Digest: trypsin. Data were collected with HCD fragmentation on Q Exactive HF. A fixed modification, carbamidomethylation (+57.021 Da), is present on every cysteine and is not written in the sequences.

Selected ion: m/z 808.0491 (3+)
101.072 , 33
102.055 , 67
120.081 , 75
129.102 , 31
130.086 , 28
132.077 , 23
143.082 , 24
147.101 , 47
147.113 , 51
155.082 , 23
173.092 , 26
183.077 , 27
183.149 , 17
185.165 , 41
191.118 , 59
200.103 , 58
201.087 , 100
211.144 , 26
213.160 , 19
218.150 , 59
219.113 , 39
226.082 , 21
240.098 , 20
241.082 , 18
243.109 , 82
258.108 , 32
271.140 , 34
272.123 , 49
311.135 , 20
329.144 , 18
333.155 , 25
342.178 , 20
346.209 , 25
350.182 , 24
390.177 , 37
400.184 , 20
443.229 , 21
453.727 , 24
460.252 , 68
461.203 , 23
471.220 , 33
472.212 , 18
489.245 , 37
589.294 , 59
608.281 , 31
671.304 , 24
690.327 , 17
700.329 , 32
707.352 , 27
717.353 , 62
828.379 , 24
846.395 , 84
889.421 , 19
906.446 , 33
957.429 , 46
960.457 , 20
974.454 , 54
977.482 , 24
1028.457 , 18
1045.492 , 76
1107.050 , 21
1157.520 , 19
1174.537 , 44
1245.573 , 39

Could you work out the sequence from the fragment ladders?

With m/z 808.0491 and charge 3+, the precursor has a neutral mass of 2421.125 Da.

y ions in order from the C-terminus, measured from water plus a proton (19.018):
y1 147.113: +128.095 = K
y2 218.150: +71.037 = A
y3 346.209: +128.059 = Q
y4 460.252: +114.043 = N
y5 589.294: +129.042 = E
y6 717.353: +128.059 = Q
y7 846.395: +129.042 = E
y8 974.454: +128.059 = Q
y9 1045.492: +71.038 = A
y10 1174.537: +129.045 = E
y11 1245.573: +71.036 = A
From the end of the y ladder to the whole peptide (MH+): 1176.56 = a stretch that the mass alone does not identify

b ions: N-terminus first, starting mass one proton (1.007):
b2 219.113: +218.106 = possibly A + F
b3 333.155: +114.042 = N
b5 608.281: +275.126 = possibly F + Q, or K + M(+15.99)
b6 707.352: +99.071 = V
b(n) 906.446: +199.094 = possibly A + Q
b(n) 977.482: +71.036 = A

Given the precursor mass, the b ion at 977.482 and the y ion at 1245.573 break bonds that are 200.09 apart: possibly A + E

Sequence with mass gaps: [218.106]N[275.126]V[199.094]A[200.09]AEAQEQENQAK.

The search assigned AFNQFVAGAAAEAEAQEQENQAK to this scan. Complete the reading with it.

AF accounts for the 218.106 gap (calc. 218.106).
QF accounts for the 275.126 gap (calc. 275.127).
AGA accounts for the 199.094 gap (calc. 199.096).
AE accounts for the 200.09 gap (calc. 200.080).
Whole peptide: calculated 2421.120 Da, measured 2421.125.

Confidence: high, 99%
Assignments: 201.09 -> int(AE) | 846.40 -> y7 | 243.11 -> int(NQ) | 1045.49 -> y9 | 120.08 -> F immonium | 460.25 -> y4 | 102.06 -> E immonium | 717.35 -> y6 | 218.15 -> y2 | 191.12 -> a2 | 589.29 -> y5 | 200.10 -> int(AQ) | 974.45 -> y8 | 147.11 -> y1 | 272.12 -> int(AAE) | 957.43 -> y8-NH3 | 1174.54 -> y10 | 219.11 -> b2 | 1245.57 -> y11 | 390.18 -> int(FNQ) | 489.25 -> int(NQFV) | 271.14 -> int(AGAA) | 906.45 -> b9 | 101.07 -> Q immonium | 700.33 -> y6-NH3 | 258.11 -> int(QE) | 129.10 -> y1-H2O | 608.28 -> b5 | 130.09 -> y1-NH3 | 183.08 -> int(AE-H2O) | 707.35 -> b6 | 173.09 -> int(AE-CO) | 346.21 -> y3 | 333.16 -> b3 | 143.08 -> int(AA) | 977.48 -> b10 | 828.38 -> y7-H2O | 443.23 -> y4-NH3 | 311.14 -> int(EAQ-H2O) | 400.18 -> int(AEAQ) | 240.10 -> int(QE-H2O) | 960.46 -> b10-NH3 | 889.42 -> b9-NH3 | 1028.46 -> y9-NH3 | 329.14 -> int(EAQ) | 690.33 -> b6-NH3